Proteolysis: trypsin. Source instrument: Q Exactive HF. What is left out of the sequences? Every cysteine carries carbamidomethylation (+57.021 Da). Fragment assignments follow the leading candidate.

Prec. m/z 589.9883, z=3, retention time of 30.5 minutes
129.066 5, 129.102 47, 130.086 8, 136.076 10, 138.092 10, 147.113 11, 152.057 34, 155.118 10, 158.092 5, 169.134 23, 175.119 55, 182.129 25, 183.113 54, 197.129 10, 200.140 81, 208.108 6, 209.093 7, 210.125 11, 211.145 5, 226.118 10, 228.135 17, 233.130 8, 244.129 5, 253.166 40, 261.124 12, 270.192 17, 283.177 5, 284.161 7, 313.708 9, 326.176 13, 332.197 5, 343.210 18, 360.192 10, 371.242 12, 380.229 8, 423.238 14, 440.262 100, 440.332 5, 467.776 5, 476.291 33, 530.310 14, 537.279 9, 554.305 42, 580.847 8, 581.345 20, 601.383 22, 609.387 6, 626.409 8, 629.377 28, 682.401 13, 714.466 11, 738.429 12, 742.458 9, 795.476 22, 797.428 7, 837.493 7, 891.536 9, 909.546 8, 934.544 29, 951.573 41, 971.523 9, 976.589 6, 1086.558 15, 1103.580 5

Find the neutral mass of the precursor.
Result 1766.943 Da; calc: (m/z − 1.00728) × 3.

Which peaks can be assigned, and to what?
imm(Y) 136.076
y1-NH3 158.092
y1 175.119
b2-NH3 253.166
b2 270.192
y3 343.210
int(PYV) 360.192
y4-NH3 423.238
y4 440.262
b4 530.310
y5-NH3 537.279
y5 554.305
a5 601.383
b5 629.377
y6 682.401
a6 714.466
b6 742.458
y7 797.428
b8 971.523
b9 1086.558

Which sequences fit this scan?
IRPYVINDDKNPPAR - confident

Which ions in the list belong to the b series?
b2, b4, b5, b6, b8 and b9.

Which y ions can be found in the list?
y1, y3, y4, y5, y6 and y7.

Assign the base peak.
The identity of the m/z 440.262 peak is y4: the last 4 residues (PPAR), charge 1+.